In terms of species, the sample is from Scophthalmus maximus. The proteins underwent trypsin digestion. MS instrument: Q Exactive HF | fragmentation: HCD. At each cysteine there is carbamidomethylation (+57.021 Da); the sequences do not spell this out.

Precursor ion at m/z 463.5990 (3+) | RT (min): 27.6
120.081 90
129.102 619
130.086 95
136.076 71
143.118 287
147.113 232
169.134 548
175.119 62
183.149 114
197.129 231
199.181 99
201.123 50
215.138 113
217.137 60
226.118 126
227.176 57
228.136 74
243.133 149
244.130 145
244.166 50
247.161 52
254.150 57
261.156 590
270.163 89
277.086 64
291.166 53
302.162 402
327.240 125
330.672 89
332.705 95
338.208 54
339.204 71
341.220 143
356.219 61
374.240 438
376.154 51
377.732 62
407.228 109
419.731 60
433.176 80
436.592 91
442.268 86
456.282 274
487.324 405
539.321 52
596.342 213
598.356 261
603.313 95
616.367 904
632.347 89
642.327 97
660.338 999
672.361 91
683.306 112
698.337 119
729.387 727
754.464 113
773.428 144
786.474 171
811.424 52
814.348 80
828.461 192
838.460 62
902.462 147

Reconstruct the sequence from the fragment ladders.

Precursor at m/z 463.5990 and 3+, hence neutral mass 1387.775 Da.

Here is the y series, read from the C-terminus and starting from water plus a proton (19.018):
y1 147.113: +128.095 = K
y2 261.156: +114.043 = N
y3 374.240: +113.084 = L/I
y4 487.324: +113.084 = L/I
y5 616.367: +129.043 = E
y7 786.474: +170.107 = a gap, perhaps A + V, or G + L/I
MH+ minus the last y ion: 602.31 = a gap, left open

Stepping through the b ions from the N-terminus, beginning from a proton (1.007):
b ion 327.240: +326.233 = a gap, left open
b ion 456.282: +129.042 = E
b ion 603.313: +147.031 = M(+15.99)
b ion 660.338: +57.025 = G
b ion 773.428: +113.090 = L/I
b ion 902.462: +129.034 = E

These steps get as far as {326.233}EM[+15.9949]GLELLNK, leaving the gaps open. Mass does not tell L from I, so L stands for either.

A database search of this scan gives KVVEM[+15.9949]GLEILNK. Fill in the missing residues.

326.233 = KVV (calculated 326.232)
The peptide's calculated mass is 1387.774 Da.

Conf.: 99%
Explained peaks:
- 129.102: y1-18
- 130.086: y1-17
- 147.113: y1
- 199.181: int IL-28
- 215.138: int LE-28
- 227.176: int IL
- 228.136: int LN
- 243.133: int LE
- 244.130: y2-17
- 244.166: y4(2+)
- 261.156: y2
- 277.086: int EM[+15.9949]
- 302.162: b5(2+)
- 327.240: b3
- 330.672: b6(2+)
- 338.208: int LEI-18
- 341.220: int ILN
- 356.219: int LEI
- 374.240: y3
- 376.154: int VEM[+15.9949]
- 433.176: int VEM[+15.9949]G
- 442.268: prec-64(3+)
- 456.282: b4
- 487.324: y4
- 539.321: b5-64
- 596.342: b6-64
- 598.356: y5-18
- 603.313: b5
- 616.367: y5
- 632.347: a6
- 642.327: b6-18
- 660.338: b6
- 773.428: b7
- 786.474: y7
- 902.462: b8